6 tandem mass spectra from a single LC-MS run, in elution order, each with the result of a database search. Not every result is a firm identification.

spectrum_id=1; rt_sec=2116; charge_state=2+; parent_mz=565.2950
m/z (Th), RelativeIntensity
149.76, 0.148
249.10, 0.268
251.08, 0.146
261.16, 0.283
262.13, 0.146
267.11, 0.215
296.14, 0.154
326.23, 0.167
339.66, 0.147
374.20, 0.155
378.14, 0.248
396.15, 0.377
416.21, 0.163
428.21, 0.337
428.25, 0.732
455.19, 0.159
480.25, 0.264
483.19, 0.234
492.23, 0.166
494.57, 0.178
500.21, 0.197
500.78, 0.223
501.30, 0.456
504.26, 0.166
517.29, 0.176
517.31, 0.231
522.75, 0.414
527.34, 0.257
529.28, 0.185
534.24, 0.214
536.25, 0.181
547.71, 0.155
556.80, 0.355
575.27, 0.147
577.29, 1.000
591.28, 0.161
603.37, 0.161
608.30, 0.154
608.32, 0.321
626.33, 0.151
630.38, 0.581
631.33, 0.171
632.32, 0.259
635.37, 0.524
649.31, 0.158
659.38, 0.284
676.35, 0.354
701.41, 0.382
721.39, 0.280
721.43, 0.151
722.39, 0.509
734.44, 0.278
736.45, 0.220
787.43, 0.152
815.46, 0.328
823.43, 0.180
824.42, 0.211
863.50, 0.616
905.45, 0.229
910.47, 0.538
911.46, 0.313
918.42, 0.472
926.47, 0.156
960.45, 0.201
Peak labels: 517.29 -> y4, 630.38 -> y5 +I, 701.41 -> y6 +A, 815.46 -> y7 +N, 500.21 -> b5, 926.47 -> y8-H2O
Assignment: NAENAIE(+57.02)ALK, 0.35
Precursor neutral mass: 1128.575 Da

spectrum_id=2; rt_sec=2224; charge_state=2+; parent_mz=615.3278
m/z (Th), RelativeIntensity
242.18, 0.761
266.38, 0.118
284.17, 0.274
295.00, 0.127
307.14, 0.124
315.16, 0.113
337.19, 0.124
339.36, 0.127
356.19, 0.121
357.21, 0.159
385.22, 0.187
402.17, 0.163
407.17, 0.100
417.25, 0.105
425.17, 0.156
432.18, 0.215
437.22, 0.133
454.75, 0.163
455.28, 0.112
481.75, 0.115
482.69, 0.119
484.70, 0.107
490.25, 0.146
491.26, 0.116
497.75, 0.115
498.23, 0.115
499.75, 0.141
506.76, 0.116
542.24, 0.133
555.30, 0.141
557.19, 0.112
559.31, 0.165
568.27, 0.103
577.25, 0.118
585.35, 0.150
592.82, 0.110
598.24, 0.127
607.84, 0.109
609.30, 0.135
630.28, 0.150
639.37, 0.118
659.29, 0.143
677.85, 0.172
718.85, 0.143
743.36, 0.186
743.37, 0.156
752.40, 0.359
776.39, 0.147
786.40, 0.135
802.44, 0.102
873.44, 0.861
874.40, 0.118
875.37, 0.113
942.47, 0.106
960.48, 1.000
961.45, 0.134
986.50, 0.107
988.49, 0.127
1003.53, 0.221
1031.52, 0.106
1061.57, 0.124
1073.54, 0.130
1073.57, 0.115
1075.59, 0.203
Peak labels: 284.17 -> y2 +HK, 385.22 -> y3 +T, 776.39 -> y6 +YDL, 873.44 -> y7 +P, 437.22 -> y7^2, 960.48 -> y8 +S, 1073.57 -> y9 +L, 357.21 -> b3 +(+57.02)-VLS, 942.47 -> y8-H2O, 242.18 -> a2
Assignment: (+57.02)-VLSPYDLTHK, 0.85
Molecular formula: C56H88N14O17
Bonds covered: 6 of 9
From protein: Large ribosomal subunit protein uL16m (MRPL16, Q9NX20)
Species: Homo sapiens
Precursor neutral mass: 1228.641 Da

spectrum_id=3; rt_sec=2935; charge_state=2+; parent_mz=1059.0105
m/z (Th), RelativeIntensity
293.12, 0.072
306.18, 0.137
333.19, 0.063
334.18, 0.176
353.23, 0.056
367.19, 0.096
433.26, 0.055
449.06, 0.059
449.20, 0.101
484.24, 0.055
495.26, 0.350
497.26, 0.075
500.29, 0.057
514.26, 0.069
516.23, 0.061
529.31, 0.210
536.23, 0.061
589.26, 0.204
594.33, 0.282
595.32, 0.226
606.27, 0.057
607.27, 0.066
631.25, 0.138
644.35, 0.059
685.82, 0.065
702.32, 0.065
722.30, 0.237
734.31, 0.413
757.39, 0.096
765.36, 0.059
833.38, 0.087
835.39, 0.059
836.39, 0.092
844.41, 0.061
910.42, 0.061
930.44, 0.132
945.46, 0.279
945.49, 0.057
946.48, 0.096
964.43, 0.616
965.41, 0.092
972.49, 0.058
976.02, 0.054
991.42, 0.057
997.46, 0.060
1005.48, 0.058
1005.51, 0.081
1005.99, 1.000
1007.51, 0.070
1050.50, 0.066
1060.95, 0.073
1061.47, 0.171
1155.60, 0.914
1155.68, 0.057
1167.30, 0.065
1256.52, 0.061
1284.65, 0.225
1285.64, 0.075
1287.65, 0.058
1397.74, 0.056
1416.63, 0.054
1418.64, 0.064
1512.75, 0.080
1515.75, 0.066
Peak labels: 333.19 -> y3 +GTR, 529.31 -> y5 +PV, 1284.65 -> y12, 734.31 -> b6, 833.38 -> b7 +V, 1050.50 -> prec-NH3^2
Assignment: (+57.02)-FDSNNVVLIEDNGNPVGTR, 0.40
Precursor neutral mass: 2116.006 Da

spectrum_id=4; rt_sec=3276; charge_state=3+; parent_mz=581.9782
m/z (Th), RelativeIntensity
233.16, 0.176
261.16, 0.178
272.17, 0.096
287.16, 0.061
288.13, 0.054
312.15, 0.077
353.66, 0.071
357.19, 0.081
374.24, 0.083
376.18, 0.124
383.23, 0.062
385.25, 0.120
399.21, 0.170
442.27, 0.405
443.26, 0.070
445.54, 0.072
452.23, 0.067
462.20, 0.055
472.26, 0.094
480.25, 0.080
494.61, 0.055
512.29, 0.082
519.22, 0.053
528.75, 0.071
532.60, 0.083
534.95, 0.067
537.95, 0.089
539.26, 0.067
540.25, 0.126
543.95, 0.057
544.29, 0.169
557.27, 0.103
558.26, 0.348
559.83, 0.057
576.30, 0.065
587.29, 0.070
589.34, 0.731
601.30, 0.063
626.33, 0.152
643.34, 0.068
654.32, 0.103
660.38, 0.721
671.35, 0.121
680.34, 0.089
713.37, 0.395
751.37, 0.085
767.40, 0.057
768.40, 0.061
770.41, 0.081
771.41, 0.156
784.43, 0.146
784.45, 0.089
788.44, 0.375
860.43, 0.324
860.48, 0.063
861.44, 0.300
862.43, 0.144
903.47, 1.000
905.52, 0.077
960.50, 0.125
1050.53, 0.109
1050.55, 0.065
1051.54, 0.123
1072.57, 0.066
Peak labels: 399.21 -> y3 +HSR, 512.29 -> y4 +L, 626.33 -> y5 +N, 713.37 -> y6 +S, 357.19 -> y6^2, 860.43 -> y7 +F, 480.25 -> y8^2 +V, 1072.57 -> y9 +L, 543.95 -> y14^3, 472.26 -> b4, 671.35 -> b6 +QA, 784.43 -> b7 +L, 654.32 -> b6-NH3, 767.40 -> b7-NH3, 544.29 -> y14^3 iso1, 768.40 -> b7-NH3 iso1
Assignment: IPFNQALVFSNLHSR with an M+1 precursor, 0.85
Molecular formula: C80H123N23O21
Bonds covered: 9 of 14
From protein: Probable ATP-dependent RNA helicase DDX20 (DDX20, Q9UHI6)
Species: Homo sapiens
Precursor neutral mass: 1742.913 Da (M+1 peak)

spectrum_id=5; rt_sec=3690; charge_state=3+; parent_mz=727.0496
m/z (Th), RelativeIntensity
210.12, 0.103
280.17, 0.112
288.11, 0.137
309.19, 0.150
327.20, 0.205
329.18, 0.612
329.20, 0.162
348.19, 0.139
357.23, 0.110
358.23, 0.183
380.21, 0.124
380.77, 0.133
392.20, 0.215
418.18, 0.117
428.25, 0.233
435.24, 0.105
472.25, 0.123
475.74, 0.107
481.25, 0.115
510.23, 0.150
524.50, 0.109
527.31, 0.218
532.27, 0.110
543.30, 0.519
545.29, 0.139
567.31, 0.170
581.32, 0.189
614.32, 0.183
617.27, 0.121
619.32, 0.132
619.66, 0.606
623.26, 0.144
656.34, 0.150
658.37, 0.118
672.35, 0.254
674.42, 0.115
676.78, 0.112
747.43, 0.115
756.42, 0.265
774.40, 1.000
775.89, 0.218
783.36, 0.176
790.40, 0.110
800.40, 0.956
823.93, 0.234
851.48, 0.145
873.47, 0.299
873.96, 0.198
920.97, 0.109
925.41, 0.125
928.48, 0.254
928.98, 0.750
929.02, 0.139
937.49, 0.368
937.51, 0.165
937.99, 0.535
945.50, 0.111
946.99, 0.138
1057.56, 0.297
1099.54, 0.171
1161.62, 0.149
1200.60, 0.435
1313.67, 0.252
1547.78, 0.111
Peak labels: no assignments
Assignment: no confident match
Precursor neutral mass: 2178.127 Da

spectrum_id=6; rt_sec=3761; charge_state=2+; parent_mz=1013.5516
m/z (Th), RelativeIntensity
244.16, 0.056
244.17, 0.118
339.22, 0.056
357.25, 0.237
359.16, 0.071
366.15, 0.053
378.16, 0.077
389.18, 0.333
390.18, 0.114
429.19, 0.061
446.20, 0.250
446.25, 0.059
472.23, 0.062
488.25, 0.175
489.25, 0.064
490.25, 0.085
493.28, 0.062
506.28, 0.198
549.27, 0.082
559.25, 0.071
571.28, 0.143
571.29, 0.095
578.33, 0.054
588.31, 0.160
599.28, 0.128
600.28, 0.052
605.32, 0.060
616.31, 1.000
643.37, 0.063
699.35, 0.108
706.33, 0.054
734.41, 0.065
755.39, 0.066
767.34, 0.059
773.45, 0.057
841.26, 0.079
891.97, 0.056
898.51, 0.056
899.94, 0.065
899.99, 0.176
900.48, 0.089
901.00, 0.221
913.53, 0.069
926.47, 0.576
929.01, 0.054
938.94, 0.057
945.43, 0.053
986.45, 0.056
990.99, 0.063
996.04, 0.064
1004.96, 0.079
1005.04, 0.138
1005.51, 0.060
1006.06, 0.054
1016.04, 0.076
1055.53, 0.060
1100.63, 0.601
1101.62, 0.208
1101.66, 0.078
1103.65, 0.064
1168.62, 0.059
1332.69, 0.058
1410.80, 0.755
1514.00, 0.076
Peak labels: 244.17 -> y2 +PK, 357.25 -> y3 +I, 734.41 -> y6 +DYV, 1100.63 -> y10, 1410.80 -> y13 +PNV, 899.99 -> y16^2 +PYQ, 488.25 -> b4, 616.31 -> b5 +Q, 926.47 -> b8 +PNV, 493.28 -> y9-H2O^2, 599.28 -> b5-NH3, 1005.51 -> b9-H2O, 1005.04 -> prec-NH3^2, 378.16 -> int DYV, 389.18 -> int PYQ, 446.20 -> int GPYQ, 600.28 -> int PYQPN
Assignment: (+57.02)-IGPYQPNVPVGIDYVIPK, 0.40
Precursor neutral mass: 2025.089 Da

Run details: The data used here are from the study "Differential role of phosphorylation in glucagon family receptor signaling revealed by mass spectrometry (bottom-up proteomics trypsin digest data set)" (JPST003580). Sample from Homo sapiens. Experimental condition: strain: FreeStyle 293-F; material: cells; treatment: vehicle (DMSO); time: 10 min. Enzyme used for proteolysis: trypsin.